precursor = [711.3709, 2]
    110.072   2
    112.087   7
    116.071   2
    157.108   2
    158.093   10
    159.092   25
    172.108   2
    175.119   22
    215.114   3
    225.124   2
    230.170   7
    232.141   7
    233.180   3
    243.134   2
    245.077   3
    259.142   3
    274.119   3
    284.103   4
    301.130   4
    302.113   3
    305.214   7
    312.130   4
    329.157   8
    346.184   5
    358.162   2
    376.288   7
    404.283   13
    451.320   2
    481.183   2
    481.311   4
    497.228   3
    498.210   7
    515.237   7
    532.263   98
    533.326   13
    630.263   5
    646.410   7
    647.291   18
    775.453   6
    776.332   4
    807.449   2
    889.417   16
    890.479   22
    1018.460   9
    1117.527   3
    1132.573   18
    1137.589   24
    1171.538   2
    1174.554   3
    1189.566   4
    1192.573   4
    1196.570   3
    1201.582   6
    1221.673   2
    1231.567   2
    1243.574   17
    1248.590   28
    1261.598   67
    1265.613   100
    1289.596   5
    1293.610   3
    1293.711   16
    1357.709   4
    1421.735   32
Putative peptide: [TMTpro]-VELEDWNGR (0.99)
Modifications: a TMTpro tag on the N-terminus
Monoisotopic mass: 1420.7271 Da
Mass error: +0.1 ppm
Matched intensity: 51%
Cleavages seen: 8 of 8
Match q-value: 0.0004
From protein: Fibrinogen gamma chain (FGG, P02679)
Location: 274-282
Species: Homo sapiens
Neutral mass: 1420.727 Da
Order taken from the database: none
Labelled peaks:
    110.072   2 = unknown
    112.087   7 = immonium R-NH3
    116.071   2 = unknown
    157.108   2 = y(1)-H2O
    158.093   10 = y(1)-NH3
    159.092   25 = immonium W
    172.108   2 = unknown
    175.119   22 = y(1)
    215.114   3 = y(2)-NH3
    225.124   2 = int. EL-H2O
    230.170   7 = unknown
    232.141   7 = y(2)
    233.180   3 = unknown
    243.134   2 = int. EL
    245.077   3 = int. ED
    259.142   3 = unknown
    274.119   3 = int. DW-CO
    284.103   4 = unknown
    301.130   4 = int. WN
    302.113   3 = int. DW
    305.214   7 = cleaved tag
    312.130   4 = unknown
    329.157   8 = y(3)-NH3
    346.184   5 = y(3)
    358.162   2 = int. LED
    376.288   7 = a(1)
    404.283   13 = b(1)
    451.320   2 = unknown
    481.183   2 = unknown
    481.311   4 = unknown
    497.228   3 = unknown
    498.210   7 = unknown
    515.237   7 = y(4)-NH3
    532.263   98 = y(4)
    533.326   13 = b(2)
    630.263   5 = y(5)-NH3
    646.410   7 = b(3)
    647.291   18 = y(5)
    775.453   6 = b(4)
    776.332   4 = y(6)
    807.449   2 = unknown
    889.417   16 = y(7)
    890.479   22 = b(5)
    1018.460   9 = y(8)
    1117.527   3 = unknown
    1132.573   18 = unknown
    1137.589   24 = unknown
    1171.538   2 = unknown
    1174.554   3 = unknown
    1189.566   4 = unknown
    1192.573   4 = unknown
    1196.570   3 = unknown
    1201.582   6 = unknown
    1221.673   2 = unknown
    1231.567   2 = unknown
    1243.574   17 = unknown
    1248.590   28 = unknown
    1261.598   67 = unknown
    1265.613   100 = unknown
    1289.596   5 = unknown
    1293.610   3 = unknown
    1293.711   16 = unknown
    1357.709   4 = unknown
    1421.735   32 = precursor

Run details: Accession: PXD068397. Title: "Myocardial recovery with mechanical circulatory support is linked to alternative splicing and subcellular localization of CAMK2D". The sample was sourced from Homo sapiens. Digestion enzyme: trypsin. Source instrument: Q Exactive HF-X. Fragments with a clear isotope pattern were recalculated as singly charged ions.